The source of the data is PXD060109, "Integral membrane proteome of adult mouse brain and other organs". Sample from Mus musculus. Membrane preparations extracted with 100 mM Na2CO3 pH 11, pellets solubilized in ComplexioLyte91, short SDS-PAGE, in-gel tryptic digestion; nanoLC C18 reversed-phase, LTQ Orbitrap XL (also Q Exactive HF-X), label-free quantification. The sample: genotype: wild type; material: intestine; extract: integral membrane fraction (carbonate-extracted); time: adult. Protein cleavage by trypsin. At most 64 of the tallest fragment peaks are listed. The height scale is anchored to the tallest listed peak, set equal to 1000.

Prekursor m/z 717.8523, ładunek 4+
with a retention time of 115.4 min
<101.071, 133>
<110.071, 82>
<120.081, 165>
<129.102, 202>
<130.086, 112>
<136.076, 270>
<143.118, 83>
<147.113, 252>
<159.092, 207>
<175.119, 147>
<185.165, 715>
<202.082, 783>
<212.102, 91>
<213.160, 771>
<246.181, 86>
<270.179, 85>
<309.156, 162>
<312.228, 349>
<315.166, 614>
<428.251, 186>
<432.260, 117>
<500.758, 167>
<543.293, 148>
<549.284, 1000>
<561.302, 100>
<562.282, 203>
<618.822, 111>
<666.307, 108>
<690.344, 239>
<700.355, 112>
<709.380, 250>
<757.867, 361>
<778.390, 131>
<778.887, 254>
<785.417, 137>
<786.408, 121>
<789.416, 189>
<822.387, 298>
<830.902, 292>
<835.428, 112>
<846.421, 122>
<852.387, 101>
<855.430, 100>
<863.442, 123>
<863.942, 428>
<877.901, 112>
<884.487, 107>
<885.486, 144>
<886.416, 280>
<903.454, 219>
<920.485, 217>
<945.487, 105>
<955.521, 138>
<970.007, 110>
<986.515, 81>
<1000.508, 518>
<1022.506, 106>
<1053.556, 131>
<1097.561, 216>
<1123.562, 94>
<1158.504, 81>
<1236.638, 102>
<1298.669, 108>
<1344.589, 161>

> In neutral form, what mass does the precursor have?
It is 2867.380 Da, since (m/z − 1.00728) × 4 gives that value.

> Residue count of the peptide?
Residue count: 23.

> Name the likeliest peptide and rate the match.
SNILWDKEHIYDEQPPNVEEWVK (99%)

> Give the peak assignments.
Imm-Q at 101.07 | Imm-H at 110.07 | y1-H2O at 129.10 | y1-NH3 at 130.09 | Imm-Y at 136.08 | y1 at 147.11 | Imm-W at 159.09 | b2 at 202.08 | PN internal at 212.10 | y2 at 246.18 | PPN internal at 309.16 | b3 at 315.17 | b4 at 428.25 | y3 at 432.26 | y8(2+) at 500.76 | y4-H2O at 543.29 | y9(2+) at 549.28 | y4 at 561.30 | b9(2+) at 562.28 | b10(2+) at 618.82 | PPNVEE internal at 666.31 | y5 at 690.34 | b11(2+) at 700.36 | b12(2+) at 757.87 | y6 at 789.42 | b13(2+) at 822.39 | b14-NH3(2+) at 877.90 | b14(2+) at 886.42 | y7 at 903.45 | y8 at 1000.51 | y9 at 1097.56 | b10 at 1236.64
Likely also present: VIVIGIGNSGGDLAVEISHTAK [z=3] - b2 at 213.16 | b3 at 312.23 | y7 at 785.42 | y8 at 884.49 | y9 at 955.52